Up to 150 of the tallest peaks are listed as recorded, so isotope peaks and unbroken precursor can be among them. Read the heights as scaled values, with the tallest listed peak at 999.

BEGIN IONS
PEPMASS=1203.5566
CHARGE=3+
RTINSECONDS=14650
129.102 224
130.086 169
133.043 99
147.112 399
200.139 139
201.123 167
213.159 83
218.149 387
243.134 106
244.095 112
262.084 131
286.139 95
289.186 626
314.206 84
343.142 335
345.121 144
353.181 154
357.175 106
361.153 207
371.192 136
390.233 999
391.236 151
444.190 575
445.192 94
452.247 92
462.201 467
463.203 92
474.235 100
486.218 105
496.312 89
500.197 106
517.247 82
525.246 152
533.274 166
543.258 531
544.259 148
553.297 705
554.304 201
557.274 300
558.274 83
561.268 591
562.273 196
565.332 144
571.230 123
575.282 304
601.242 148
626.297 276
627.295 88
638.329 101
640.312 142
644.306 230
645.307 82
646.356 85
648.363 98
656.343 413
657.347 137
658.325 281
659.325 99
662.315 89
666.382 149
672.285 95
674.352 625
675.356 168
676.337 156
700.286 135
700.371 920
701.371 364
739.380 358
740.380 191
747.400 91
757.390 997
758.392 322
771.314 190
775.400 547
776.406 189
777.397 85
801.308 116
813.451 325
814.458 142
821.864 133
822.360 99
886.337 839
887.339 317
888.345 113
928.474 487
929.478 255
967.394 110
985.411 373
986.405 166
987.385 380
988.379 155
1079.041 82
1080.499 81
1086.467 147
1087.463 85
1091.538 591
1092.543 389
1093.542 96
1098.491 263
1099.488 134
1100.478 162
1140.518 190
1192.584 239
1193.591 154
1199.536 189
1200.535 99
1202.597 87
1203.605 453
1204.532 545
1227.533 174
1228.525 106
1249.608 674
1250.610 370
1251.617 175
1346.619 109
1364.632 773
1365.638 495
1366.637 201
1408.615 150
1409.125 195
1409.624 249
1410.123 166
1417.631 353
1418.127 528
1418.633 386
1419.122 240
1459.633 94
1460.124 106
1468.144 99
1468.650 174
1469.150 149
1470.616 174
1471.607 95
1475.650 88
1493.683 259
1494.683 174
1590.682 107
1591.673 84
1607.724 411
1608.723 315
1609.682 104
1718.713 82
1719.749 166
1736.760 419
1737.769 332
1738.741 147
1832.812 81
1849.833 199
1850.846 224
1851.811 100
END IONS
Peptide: VTC[+57.0215]TVLTPDGTEAEADVIENEDGTYDIFYTAAK
Confidence: 99%
Other possibilities: none in contention
Molecular formula: C156H238N36O60S | Precursor error: +2.2 ppm | Share of listed intensity explained: 69% | Backbone bonds with an ion: 22 of 32 | From protein: Filamin-B (FLNB, O75369) | Precursor neutral mass: 3607.648 Da | Order not shown by the fragments: V1-T2, P8-V17
Peak assignments: 129.10 [y1-H2O], 130.09 [y1-NH3], 133.04 [imm(C(cam))], 147.11 [y1], 200.14 [y2-H2O], 201.12 [b2], 213.16 [internal VL], 218.15 [y2], 243.13 [internal IE], 262.08 [internal TC[+57.0215]], 286.14 [internal ADV], 289.19 [y3], 314.21 [internal TVL], 343.14 [b3-H2O], 357.18 [internal IEN], 361.15 [b3], 390.23 [y4], 391.24 [y4 M+1], 444.19 [b4-H2O], 445.19 [b4-H2O M+1], 462.20 [b4], 463.20 [b4 M+1], 474.24 [internal C[+57.0215]TVL], 486.22 [internal IENE], 500.20 [internal PDGTE], 533.27 [a5], 543.26 [b5-H2O], 544.26 [b5-H2O M+1], 553.30 [y5], 554.30 [y5 M+1], 561.27 [b5], 562.27 [b5 M+1], 571.23 [internal PDGTEA], 646.36 [a6], 656.34 [b6-H2O], 657.35 [b6-H2O M+1], 674.35 [b6], 675.36 [b6 M+1], 700.37 [y6], 701.37 [y6 M+1], 747.40 [a7], 757.39 [b7-H2O], 758.39 [b7-H2O M+1], 775.40 [b7], 776.41 [b7 M+1], 813.45 [y7], 814.46 [y7 M+1], 928.47 [y8], 929.48 [y8 M+1], 1091.54 [y9], 1092.54 [y9 M+1], 1093.54 [y9 M+2], 1192.58 [y10], 1193.59 [y10 M+1], 1249.61 [y11], 1250.61 [y11 M+1], 1251.62 [y11 M+2], 1346.62 [y12-H2O], 1364.63 [y12], 1365.64 [y12 M+1], 1366.64 [y12 M+2], 1408.62 [y26-H2O 2+], 1409.13 [y26-H2O 2+ M+1], 1409.62 [y26-H2O 2+ M+2], 1410.12 [y26-H2O 2+ M+3], 1417.63 [y26 2+], 1418.13 [y26 2+ M+1], 1418.63 [y26 2+ M+2], 1419.12 [y26 2+ M+3], 1459.63 [y27-NH3 2+], 1460.12 [y27-NH3 2+ M+1], 1468.14 [y27 2+], 1468.65 [y27 2+ M+1], 1469.15 [y27 2+ M+2], 1493.68 [y13], 1494.68 [y13 M+1], 1590.68 [y14-NH3], 1591.67 [y14-NH3 M+1], 1607.72 [y14], 1608.72 [y14 M+1], 1719.75 [y15-NH3], 1736.76 [y15], 1737.77 [y15 M+1], 1832.81 [y16-NH3], 1849.83 [y16], 1850.85 [y16 M+1]

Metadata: Sampled organism(s): Homo sapiens. The sample: material: primary fallopian tube epithelial cells. Digestion protease: trypsin. Peptides were fragmented with HCD.